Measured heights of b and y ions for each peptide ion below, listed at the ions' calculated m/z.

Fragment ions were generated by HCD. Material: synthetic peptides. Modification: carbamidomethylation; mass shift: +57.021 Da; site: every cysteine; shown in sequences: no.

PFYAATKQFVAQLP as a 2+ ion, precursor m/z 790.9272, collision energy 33
116.071,559 (y1);
229.155,490 (y2);
245.128,999 (b2);
408.192,579 (b3);
454.237,70 (b8^2);
479.229,400 (b4);
527.771,110 (b9^2);
550.266,360 (b5);
577.306,80 (b10^2);
612.824,110 (b11^2);
651.314,260 (b6);
676.854,210 (b12^2);
733.396,40 (b13^2);
779.409,100 (b7);
907.467,150 (b8);
1054.536,200 (b9);
1153.604,180 (b10);
1224.641,230 (b11);
1336.726,40 (y12);
1352.700,140 (b12)

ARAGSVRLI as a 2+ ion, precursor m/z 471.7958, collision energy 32
132.102,166 (y1);
228.146,208 (b2);
245.186,166 (y2);
349.706,874 (b7^2);
401.287,42 (y3);
406.248,125 (b8^2);
436.277,83 (y8^2);
443.236,166 (b5);
500.355,42 (y4);
542.305,208 (b6);
587.388,83 (y5);
644.409,375 (y6);
715.446,999 (y7)

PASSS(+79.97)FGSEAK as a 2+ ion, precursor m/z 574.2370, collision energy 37
147.113,999 (y1);
169.097,949 (b2);
218.150,589 (y2);
256.129,340 (b3);
343.161,350 (b4);
347.193,100 (y3);
434.225,230 (y4);
490.192,100 (y9^2);
491.246,350 (y5);
638.314,480 (y6);
1050.414,60 (y10)

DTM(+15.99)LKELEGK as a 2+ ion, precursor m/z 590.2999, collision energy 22
147.113,80 (y1);
204.134,709 (y2);
217.082,40 (b2);
333.177,70 (y3);
364.117,150 (b3);
446.261,80 (y4);
477.201,110 (b4);
482.263,240 (y8^2);
532.786,999 (y9^2);
575.304,140 (y5);
605.296,30 (b5);
703.398,150 (y6);
734.339,70 (b6);
816.483,120 (y7);
847.423,60 (b7);
963.518,30 (y8);
976.466,380 (b8);
1033.487,50 (b9)

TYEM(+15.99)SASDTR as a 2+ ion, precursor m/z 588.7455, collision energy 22
175.119,40 (y1);
265.118,769 (b2);
276.167,500 (y2);
391.194,110 (y3);
392.169,20 (y7^2);
394.161,290 (b3);
456.690,939 (y8^2);
478.226,330 (y4);
538.222,320 (y9^2);
541.196,220 (b4);
549.263,220 (y5);
628.228,80 (b5);
636.295,460 (y6);
699.265,110 (b6);
783.330,450 (y7);
786.297,30 (b7);
901.324,160 (b8);
912.373,999 (y8);
1075.436,20 (y9)

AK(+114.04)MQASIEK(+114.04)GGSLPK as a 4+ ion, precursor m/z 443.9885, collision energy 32
147.113,250 (y1);
244.166,999 (y2);
287.144,30 (b4^2);
314.182,270 (b2);
357.250,100 (y3);
400.735,80 (y7^2);
444.282,130 (y4);
445.223,220 (b3);
465.256,80 (y8^2);
501.303,120 (y5);
521.798,50 (y9^2);
558.325,729 (y6);
565.314,70 (y10^2);
573.281,150 (b4);
600.833,40 (y11^2);
644.318,80 (b5);
731.350,40 (b6);
800.462,230 (y7);
929.505,260 (y8)